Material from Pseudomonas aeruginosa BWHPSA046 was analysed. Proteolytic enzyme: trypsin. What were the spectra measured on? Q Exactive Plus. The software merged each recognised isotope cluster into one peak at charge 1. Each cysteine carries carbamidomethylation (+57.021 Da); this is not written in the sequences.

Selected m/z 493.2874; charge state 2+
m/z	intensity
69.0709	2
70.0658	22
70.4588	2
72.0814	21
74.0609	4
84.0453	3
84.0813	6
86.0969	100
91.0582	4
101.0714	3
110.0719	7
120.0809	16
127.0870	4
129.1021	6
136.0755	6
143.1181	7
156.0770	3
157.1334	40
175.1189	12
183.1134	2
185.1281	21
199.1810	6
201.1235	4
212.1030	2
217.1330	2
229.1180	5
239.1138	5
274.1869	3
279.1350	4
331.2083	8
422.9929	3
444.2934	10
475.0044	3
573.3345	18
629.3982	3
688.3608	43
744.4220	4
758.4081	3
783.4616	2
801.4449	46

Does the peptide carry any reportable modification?
Modifications to report: none.

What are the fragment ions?
72.0814  imm. V
84.0453  imm. E-H2O
86.0969  imm. L/I
157.1334  a2
175.1189  y1
185.1281  b2
201.1235  int. ID-CO
229.1180  int. ID
274.1869  y2
331.2083  y3
444.2934  y4
573.3345  y5
688.3608  y6
801.4449  y7

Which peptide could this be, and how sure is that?
ALIDELGVR, firm, 99%

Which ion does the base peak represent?
The annotation at m/z 86.0969 is imm. L/I, which stands for the immonium ion of leucine or isoleucine.